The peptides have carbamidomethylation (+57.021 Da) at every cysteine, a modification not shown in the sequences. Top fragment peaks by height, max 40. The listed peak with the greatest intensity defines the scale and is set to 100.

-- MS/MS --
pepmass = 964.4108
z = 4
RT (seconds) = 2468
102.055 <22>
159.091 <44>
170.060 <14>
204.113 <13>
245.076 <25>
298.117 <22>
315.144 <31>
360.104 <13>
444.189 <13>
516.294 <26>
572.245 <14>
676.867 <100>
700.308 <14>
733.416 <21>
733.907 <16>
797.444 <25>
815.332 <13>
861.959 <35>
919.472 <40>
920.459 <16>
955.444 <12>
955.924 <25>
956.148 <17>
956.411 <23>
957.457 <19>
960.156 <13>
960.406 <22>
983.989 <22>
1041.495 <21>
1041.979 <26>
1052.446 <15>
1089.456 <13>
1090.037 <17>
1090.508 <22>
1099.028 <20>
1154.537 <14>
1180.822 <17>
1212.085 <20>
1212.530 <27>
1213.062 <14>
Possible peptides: unidentified
Observed mass: 3853.614 Da

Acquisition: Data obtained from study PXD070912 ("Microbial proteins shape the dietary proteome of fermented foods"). The digestion used trypsin. The peptide ions were fragmented by HCD; the mass spectrometer was Orbitrap Exploris 480.